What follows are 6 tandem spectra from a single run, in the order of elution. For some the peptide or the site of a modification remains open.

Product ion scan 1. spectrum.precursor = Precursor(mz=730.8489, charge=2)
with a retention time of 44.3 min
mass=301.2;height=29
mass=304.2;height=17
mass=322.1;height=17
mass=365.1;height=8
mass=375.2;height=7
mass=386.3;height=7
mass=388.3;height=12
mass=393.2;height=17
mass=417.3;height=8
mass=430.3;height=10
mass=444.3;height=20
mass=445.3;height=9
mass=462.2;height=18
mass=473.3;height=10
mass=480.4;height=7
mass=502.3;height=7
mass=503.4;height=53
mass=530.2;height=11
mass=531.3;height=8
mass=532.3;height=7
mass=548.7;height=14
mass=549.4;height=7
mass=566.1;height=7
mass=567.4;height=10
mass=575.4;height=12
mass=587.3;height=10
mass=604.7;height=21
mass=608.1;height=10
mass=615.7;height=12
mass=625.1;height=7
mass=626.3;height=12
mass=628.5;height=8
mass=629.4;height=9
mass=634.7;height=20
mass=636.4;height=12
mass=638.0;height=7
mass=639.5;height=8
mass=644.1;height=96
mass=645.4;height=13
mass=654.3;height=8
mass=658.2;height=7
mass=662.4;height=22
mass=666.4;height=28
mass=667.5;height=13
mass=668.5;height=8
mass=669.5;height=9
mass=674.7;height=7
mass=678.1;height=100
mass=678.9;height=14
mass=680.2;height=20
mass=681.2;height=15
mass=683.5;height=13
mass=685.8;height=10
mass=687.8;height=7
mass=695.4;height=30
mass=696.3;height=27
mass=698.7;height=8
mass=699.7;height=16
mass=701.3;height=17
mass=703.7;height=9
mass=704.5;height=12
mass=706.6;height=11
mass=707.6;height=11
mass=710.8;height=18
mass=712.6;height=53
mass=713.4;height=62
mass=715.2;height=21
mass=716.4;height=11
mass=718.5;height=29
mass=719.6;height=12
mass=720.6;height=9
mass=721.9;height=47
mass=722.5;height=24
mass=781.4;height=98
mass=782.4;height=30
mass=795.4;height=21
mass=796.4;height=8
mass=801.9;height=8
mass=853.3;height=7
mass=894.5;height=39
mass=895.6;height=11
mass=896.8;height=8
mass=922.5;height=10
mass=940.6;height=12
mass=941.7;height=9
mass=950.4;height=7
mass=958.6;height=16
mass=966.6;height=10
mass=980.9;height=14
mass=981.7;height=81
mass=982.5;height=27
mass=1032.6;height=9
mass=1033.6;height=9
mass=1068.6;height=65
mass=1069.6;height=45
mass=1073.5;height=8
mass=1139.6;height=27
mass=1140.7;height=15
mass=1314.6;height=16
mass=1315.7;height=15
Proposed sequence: SSFASSLDYDLQK - 99%
Calculated monoisotopic mass: 1459.6831 Da | Cleavages seen: 10 of 12 | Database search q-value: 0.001 | Protein's organism: Acanthamoeba castellanii | Specificity: one end was not made by the enzyme | Residues whose order the peaks leave open: L11-Q12
Matched peaks: 388.3 y3 +LQK, 503.4 y4 +D, 666.4 y5 +Y, 781.4 y6 +D, 894.5 y7 +L, 981.7 y8 +S, 1068.6 y9 +S, 1139.6 y10 +A, 644.1 y11++ +F, 322.1 b3 +SSF, 393.2 b4 +A, 480.4 b5 +S, 567.4 b6 +S, 795.4 b8 +LD, 958.6 b9 +Y, 1073.5 b10 +D, 1314.6 b12 +LQ, 304.2 b3-H2O, 375.2 b4-H2O, 462.2 b5-H2O, 549.4 b6-H2O, 662.4 b7-H2O, 721.9 p-H2O++, 667.5 y5 isotope, 782.4 y6 isotope, 796.4 b8 isotope, 895.6 y7 isotope, 982.5 y8 isotope, 1069.6 y9 isotope, 1140.7 y10 isotope, 1315.7 b12 isotope

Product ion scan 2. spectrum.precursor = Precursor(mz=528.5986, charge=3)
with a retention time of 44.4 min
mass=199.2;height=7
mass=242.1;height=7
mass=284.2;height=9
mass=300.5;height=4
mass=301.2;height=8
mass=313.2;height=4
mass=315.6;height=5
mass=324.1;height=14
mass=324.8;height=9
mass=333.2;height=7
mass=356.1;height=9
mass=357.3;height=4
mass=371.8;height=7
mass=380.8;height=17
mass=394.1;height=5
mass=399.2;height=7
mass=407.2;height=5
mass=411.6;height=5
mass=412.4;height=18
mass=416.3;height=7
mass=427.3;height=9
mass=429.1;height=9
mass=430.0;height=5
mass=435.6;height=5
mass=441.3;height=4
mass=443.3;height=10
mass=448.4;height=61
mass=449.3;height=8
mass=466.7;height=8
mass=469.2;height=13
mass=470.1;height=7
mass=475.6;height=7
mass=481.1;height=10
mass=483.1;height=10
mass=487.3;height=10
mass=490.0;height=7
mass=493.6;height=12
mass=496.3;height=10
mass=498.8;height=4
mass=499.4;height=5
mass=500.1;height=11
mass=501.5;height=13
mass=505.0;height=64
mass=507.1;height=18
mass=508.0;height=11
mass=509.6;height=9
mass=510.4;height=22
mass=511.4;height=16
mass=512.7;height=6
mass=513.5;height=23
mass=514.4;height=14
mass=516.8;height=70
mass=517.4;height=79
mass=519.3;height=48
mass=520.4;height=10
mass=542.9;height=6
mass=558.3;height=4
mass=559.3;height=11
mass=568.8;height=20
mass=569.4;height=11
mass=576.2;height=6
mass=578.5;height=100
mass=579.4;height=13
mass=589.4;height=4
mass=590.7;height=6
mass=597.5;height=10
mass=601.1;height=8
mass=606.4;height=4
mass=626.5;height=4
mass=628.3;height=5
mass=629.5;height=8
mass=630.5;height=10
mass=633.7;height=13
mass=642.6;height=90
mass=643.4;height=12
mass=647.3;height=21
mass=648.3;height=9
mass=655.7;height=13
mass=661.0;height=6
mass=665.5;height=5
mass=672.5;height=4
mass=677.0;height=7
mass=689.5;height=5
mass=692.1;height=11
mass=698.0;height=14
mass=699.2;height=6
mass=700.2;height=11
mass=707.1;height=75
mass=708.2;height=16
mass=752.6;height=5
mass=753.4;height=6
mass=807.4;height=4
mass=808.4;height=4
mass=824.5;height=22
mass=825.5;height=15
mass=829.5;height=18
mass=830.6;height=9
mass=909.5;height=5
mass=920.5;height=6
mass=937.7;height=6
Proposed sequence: LGASNYFALQADTGR - 99%
Calculated monoisotopic mass: 1582.7740 Da | Cleavages seen: 11 of 14 | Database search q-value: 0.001 | Specificity: one end was not made by the enzyme | Residues whose order the peaks leave open: L1-G2, T13-R15
Matched peaks: 333.2 y3 +TGR, 448.4 y4 +D, 519.3 y5 +A, 647.3 y6 +Q, 380.8 y7++ +L, 416.3 y8++ +A, 490.0 y9++ +F, 628.3 y11++ +NY, 707.1 y13++ +AS, 242.1 b3 +LGA, 443.3 b5 +SN, 606.4 b6 +Y, 753.4 b7 +F, 824.5 b8 +A, 937.7 b9 +L, 449.3 y4 isotope, 520.4 y5 isotope, 648.3 y6 isotope, 825.5 b8 isotope

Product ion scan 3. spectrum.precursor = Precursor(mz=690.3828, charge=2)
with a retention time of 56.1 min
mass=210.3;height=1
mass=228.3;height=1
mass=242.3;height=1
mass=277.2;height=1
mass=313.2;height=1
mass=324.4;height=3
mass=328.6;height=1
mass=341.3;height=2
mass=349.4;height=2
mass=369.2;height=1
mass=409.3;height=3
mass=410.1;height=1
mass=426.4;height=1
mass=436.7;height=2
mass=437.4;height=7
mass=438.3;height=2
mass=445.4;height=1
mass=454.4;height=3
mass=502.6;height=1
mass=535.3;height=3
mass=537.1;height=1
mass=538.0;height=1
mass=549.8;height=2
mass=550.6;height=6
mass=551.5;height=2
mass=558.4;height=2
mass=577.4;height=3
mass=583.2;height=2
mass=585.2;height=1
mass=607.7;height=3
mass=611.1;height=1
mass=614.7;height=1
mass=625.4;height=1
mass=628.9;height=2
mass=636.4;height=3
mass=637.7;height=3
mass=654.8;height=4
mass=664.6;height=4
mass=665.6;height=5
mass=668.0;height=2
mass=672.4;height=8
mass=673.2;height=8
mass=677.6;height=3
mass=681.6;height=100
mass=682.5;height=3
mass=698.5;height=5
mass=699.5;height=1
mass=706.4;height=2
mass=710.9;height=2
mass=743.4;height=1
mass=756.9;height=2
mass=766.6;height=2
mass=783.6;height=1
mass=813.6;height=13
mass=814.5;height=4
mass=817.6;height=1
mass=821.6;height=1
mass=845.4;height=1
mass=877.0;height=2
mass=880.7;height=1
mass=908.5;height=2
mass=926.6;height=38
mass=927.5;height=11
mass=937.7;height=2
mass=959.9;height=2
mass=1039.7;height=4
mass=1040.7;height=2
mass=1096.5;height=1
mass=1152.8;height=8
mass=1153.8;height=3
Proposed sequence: QVLIIDYWTTK - 99%
Calculated monoisotopic mass: 1378.7497 Da | Cleavages seen: 7 of 10 | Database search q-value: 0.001 | Protein's organism: Acanthamoeba castellanii | Specificity: one end was not made by the enzyme | Residues whose order the peaks leave open: Q1-V2, T9-K11
Matched peaks: 349.4 y3 +TTK, 535.3 y4 +W, 698.5 y5 +Y, 813.6 y6 +D, 926.6 y7 +I, 1039.7 y8 +I, 1152.8 y9 +L, 341.3 b3 +QVL, 454.4 b4 +I, 908.5 y7-H2O, 324.4 b3-NH3, 437.4 b4-NH3, 550.6 b5-NH3, 664.6 b6-H2O, 665.6 b6-NH3, 681.6 p-H2O++, 438.3 b4-NH3 isotope, 551.5 b5-NH3 isotope, 699.5 y5 isotope, 814.5 y6 isotope, 927.5 y7 isotope, 1040.7 y8 isotope, 1153.8 y9 isotope

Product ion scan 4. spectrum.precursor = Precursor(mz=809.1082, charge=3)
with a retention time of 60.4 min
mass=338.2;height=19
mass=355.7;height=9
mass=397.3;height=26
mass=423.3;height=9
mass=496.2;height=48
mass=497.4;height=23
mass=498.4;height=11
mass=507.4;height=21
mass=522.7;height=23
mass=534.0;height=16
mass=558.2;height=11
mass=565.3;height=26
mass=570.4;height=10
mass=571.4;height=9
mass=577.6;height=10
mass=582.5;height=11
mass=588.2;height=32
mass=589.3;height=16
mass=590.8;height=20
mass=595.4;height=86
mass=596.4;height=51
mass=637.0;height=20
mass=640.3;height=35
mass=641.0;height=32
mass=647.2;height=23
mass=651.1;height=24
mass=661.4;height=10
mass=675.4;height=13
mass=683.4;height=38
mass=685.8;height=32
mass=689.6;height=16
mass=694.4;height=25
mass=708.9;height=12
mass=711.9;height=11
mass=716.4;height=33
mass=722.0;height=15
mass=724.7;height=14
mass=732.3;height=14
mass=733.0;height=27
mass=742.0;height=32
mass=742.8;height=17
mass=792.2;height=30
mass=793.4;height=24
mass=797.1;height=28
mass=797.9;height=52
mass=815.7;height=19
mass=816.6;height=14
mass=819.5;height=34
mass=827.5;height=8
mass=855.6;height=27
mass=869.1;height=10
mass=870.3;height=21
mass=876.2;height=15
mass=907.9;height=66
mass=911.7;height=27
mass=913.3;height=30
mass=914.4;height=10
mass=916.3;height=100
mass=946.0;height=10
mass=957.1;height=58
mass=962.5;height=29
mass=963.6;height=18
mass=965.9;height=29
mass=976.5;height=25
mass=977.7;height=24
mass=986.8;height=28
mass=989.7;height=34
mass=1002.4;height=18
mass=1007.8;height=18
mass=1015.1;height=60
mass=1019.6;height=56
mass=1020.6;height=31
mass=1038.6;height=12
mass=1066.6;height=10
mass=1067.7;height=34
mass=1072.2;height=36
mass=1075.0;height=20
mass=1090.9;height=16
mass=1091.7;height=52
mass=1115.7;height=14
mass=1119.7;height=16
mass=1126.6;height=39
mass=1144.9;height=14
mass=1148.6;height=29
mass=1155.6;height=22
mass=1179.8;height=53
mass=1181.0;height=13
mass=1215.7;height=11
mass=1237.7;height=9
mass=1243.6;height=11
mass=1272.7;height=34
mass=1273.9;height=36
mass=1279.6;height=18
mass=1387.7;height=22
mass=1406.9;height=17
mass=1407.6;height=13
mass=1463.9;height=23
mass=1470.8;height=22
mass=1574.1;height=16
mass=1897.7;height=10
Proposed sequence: SPVLVVPTESGLVQGFVQNDLAR - 99%
Calculated monoisotopic mass: 2424.3013 Da | Cleavages seen: 14 of 22 | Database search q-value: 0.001 | Protein's organism: Acanthamoeba castellanii | Specificity: one end was not made by the enzyme | Residues whose order the peaks leave open: S1-L4, P7-S10, F16-V17, D20-L21
Matched peaks: 588.2 y5, 716.4 y6 +Q, 962.5 y8 +FV, 1019.6 y9 +G, 708.9 y13++, 916.3 y17++, 965.9 y18++ +V, 1015.1 y19++ +V, 397.3 b4, 496.2 b5 +V, 595.4 b6 +V, 1066.6 b11, 534.0 b11++, 1179.8 b12 +L, 590.8 b12++, 640.3 b13++ +V, 1406.9 b14 +Q, 1463.9 b15 +G, 732.3 b15++, 855.6 b17++ +FV, 976.5 b19++ +QN, 1090.9 b21++ +DL, 1126.6 b22++ +A, 570.4 y5-H2O, 797.1 b16-H2O++, 589.3 y5 isotope, 963.6 y8 isotope, 1020.6 y9 isotope

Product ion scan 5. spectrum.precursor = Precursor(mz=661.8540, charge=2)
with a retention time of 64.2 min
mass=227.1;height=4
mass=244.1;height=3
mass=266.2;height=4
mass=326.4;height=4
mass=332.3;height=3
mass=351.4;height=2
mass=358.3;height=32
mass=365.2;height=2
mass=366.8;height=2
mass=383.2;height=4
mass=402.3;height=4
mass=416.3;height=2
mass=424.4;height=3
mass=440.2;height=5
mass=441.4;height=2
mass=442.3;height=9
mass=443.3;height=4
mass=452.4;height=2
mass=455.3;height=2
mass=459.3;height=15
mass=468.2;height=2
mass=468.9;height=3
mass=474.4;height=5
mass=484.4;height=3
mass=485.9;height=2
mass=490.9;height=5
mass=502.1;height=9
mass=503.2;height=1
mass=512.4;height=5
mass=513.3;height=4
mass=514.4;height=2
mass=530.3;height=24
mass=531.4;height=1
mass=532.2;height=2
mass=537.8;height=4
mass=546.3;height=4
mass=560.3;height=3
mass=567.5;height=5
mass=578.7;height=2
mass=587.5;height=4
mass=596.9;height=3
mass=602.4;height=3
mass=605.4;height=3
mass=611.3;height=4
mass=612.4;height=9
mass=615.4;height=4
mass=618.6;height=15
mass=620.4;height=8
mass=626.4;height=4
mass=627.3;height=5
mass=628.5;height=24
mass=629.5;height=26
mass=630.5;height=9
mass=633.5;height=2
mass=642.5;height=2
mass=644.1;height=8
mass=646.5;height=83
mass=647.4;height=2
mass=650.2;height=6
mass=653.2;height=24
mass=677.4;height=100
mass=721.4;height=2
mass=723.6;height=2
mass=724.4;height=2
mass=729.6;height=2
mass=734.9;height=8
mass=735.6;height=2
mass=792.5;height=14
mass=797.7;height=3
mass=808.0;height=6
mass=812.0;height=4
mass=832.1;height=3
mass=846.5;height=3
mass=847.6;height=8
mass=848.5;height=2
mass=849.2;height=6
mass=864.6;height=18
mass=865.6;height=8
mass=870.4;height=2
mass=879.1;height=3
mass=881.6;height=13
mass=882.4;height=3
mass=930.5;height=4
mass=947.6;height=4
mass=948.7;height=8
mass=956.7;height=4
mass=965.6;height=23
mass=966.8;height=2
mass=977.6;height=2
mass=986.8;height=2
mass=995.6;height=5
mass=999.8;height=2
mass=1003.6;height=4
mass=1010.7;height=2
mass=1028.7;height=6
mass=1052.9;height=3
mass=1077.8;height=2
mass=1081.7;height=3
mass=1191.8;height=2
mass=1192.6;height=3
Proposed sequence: LNTLGFFATPEL - 99%
Calculated monoisotopic mass: 1321.6918 Da | Cleavages seen: 5 of 11 | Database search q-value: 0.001 | Protein's organism: Acanthamoeba castellanii | Specificity: one end was not made by the enzyme | Residues whose order the peaks leave open: L1-L4, G5-F6, P10-L12
Matched peaks: 358.3 y3 +PEL, 459.3 y4 +T, 530.3 y5 +A, 677.4 y6 +F, 881.6 y8 +GF, 442.3 b4, 646.5 b6 +GF, 864.6 b8 +FA, 965.6 b9 +T, 512.4 y5-H2O, 424.4 b4-H2O, 628.5 b6-H2O, 629.5 b6-NH3, 846.5 b8-H2O, 947.6 b9-H2O, 653.2 p-H2O++, 531.4 y5 isotope, 630.5 b6-NH3 isotope, 647.4 b6 isotope, 865.6 b8 isotope, 882.4 y8 isotope

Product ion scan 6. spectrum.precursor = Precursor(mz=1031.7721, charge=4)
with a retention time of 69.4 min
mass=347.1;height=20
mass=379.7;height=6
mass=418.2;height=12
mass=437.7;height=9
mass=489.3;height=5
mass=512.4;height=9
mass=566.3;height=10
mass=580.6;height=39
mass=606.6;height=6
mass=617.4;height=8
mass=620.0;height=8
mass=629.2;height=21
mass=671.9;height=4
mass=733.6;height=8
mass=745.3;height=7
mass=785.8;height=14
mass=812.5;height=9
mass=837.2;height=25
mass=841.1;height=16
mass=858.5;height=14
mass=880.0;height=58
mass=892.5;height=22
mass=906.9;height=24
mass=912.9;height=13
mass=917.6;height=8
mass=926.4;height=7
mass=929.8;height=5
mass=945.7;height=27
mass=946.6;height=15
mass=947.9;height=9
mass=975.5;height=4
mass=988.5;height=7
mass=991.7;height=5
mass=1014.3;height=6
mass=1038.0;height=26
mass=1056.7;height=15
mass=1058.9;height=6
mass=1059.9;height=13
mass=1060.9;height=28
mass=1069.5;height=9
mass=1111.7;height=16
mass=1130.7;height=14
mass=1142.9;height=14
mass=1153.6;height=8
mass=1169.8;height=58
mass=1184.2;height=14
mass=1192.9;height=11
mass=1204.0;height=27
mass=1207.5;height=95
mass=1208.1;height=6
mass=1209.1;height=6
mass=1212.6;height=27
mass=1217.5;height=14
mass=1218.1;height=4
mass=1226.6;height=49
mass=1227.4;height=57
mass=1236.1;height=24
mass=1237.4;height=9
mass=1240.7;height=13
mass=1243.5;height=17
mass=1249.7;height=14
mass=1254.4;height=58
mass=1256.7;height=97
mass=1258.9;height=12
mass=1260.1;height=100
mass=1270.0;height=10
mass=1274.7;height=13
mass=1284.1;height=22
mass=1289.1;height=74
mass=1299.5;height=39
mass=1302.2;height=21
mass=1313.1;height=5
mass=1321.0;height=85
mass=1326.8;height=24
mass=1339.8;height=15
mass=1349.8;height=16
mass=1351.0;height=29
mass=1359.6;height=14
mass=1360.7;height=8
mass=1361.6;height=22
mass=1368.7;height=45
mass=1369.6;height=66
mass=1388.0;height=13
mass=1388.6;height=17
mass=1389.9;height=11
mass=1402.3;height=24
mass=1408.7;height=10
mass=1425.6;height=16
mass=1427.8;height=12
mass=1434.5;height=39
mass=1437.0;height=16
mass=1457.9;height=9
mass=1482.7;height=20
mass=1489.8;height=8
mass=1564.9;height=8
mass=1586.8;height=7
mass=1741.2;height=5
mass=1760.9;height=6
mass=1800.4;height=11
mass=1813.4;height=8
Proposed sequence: YTNPGAYLEYAENVILHSTWQWVMPTLAQQLSASIK isolated at M+1 - 75%; alternatively YTNPGAYLEYAEN(deam)VILHSTWQWVMPTLAQQLSASIK - 10%
Protein's organism: Acanthamoeba castellanii
Matched peaks for the leading candidate: 347.1 y3 +SIK, 418.2 y4 +A, 945.7 y9, 580.6 y11++ +TL, 1256.7 y12 +P, 1388.0 y13 +M, 837.2 y15++ +WV, 1270.0 y22++, 880.0 y23+++ +V, 1321.0 y35+++, 1243.5 b11, 1368.7 b23++, 1434.5 b24++ +M, 1482.7 b25++ +P, 946.6 y9 isotope

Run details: This one is from Acanthamoeba castellanii. Experimental condition: strain: ATCC 30010; material: extracellular vesicles from culture supernatant; medium: PYG medium (proteose peptone yeast extract glucose); extract: exosome-like vesicle protein, trypsin digest, desalted. Digestion was done with trypsin. The fragmentation method was CID, and the measurements were made on LTQ Orbitrap. MS2 resolution: low (0.5 m/z tolerance).